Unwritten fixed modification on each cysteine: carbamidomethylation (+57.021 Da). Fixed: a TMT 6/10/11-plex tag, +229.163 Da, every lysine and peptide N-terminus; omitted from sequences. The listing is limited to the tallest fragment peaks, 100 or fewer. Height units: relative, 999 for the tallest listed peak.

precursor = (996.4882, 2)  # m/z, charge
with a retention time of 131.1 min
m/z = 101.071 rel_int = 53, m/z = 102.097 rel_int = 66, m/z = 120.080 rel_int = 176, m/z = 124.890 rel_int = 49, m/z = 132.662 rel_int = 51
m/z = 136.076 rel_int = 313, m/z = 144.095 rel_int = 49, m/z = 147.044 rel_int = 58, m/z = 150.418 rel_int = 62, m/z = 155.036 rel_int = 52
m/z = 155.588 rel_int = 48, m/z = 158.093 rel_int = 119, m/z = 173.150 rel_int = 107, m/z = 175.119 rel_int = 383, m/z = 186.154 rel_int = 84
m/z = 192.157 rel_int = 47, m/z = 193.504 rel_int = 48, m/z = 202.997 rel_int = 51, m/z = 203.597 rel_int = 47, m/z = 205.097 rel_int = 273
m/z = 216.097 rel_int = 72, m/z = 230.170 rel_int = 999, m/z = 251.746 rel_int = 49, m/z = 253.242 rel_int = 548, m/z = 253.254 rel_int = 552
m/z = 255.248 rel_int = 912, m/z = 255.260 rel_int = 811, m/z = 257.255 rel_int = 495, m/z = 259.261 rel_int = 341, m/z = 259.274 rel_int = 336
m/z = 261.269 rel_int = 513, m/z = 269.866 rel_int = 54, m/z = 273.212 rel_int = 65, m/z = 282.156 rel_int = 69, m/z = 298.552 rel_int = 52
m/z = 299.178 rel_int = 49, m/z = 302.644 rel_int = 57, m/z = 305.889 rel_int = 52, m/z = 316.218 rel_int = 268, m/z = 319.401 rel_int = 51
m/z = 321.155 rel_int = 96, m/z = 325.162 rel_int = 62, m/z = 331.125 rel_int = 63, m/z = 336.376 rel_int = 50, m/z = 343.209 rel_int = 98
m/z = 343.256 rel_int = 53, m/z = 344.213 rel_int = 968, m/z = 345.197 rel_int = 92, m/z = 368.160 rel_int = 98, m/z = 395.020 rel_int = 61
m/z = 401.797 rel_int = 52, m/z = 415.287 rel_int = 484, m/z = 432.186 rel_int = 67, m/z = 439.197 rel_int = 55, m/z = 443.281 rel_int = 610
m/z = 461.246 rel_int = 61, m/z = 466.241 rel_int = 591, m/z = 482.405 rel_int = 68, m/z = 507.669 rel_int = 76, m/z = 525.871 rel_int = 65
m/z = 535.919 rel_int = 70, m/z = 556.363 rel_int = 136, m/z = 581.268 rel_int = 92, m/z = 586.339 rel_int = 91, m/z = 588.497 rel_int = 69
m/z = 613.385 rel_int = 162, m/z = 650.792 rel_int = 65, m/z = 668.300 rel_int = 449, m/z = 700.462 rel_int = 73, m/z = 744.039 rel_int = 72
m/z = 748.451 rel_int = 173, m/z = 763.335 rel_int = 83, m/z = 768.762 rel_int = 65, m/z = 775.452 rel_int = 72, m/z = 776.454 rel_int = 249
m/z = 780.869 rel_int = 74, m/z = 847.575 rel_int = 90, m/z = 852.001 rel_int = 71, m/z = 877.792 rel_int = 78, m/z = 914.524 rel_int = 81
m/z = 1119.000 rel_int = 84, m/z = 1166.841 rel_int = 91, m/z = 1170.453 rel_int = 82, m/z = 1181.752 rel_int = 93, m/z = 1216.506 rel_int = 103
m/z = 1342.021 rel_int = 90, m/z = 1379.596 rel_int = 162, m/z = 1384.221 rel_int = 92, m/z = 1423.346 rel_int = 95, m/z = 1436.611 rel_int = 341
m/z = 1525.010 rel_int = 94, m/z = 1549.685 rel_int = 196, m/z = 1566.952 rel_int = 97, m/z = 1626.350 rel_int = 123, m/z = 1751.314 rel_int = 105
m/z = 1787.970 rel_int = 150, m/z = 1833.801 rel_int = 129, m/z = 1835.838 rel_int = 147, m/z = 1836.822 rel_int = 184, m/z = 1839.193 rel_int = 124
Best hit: NVIGYFASQDSDQYR, probability 99%
Formula: C85[13C]4H131N22[15N]O29 | Calculated mass: 1990.9588 Da | Precursor error: +1.5 ppm | Share of listed intensity explained: 43% | Cleavages seen: 9 of 14 | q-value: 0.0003 | Protein match: Endoplasmic reticulum resident protein 44 (MGAL_10B003642, A0A8B6H228) | Species: Mytilus galloprovincialis | Residues whose order the peaks leave open: F6-D10, Q13-Y14
Fragment annotation:
175.119 → y1
466.241 → y3
581.268 → y4
668.300 → y5
1216.506 → y10
1379.596 → y11
1436.611 → y12
1549.685 → y13
344.213 → b1
443.281 → b2
556.363 → b3
613.385 → b4
776.454 → b5
158.093 → y1-NH3
321.155 → y2-NH3
316.218 → a1
415.287 → a2
748.451 → a5
331.125 → int SQD
368.160 → int GYF
439.197 → int GYFA
101.071 → Q immonium
120.080 → F immonium
136.076 → Y immonium
230.170 → tag ion

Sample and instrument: Source species: Mytilus galloprovincialis. Sample conditions: material: oocytes; multiplexed conditions: seawater control, DMSO 1.5 M, ethylene glycol 1.5 M, each cryoprotectant with flash freezing or monitored slow freezing; fraction: 4. The enzyme used for digestion was trypsin. Instrument for these spectra: LTQ Orbitrap Elite.